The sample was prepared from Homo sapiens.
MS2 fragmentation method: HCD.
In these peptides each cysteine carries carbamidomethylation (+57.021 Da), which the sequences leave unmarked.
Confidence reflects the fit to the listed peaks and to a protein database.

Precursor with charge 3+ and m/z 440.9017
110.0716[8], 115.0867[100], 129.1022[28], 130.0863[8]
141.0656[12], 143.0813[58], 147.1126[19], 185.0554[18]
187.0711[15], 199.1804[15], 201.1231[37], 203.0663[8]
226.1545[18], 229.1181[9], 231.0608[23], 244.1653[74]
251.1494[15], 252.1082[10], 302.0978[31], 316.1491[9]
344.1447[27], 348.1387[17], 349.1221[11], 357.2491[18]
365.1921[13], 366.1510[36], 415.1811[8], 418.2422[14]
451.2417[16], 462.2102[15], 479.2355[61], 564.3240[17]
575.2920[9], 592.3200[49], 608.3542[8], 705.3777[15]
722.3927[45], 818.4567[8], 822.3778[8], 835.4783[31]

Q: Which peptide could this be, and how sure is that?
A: AADDIINNHLPK (99%)

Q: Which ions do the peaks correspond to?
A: 115.0867 = a2, 244.1653 = y2, 479.2355 = int. INNH, 143.0813 = b2, 722.3927 = y6, 201.1231 = int. DI-28, 366.1510 = int. NNH, 835.4783 = y7, 302.0978 = int. ADD, 129.1022 = y1-18, 344.1447 = int. DDI, 231.0608 = int. DD, 147.1126 = y1, 226.1545 = y2-18, 357.2491 = y3, 251.1494 = int. HL, 187.0711 = int. AD, 418.2422 = y7(2+), 365.1921 = int. NHL, 252.1082 = int. NH, 229.1181 = int. DI, 608.3542 = y5, 110.0716 = immonium H, 415.1811 = int. ADDI, 203.0663 = int. DD-28, 130.0863 = y1-17, 818.4567 = y7-17

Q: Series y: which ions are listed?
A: y1, y2, y3, y5, y6 and y7.

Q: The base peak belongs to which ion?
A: For m/z 115.0867, the assignment is a2: the first 2 residues (AA), charge 1+, minus CO.

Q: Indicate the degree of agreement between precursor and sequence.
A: By calculation the m/z is 440.9017, which means an error of -0.1 ppm.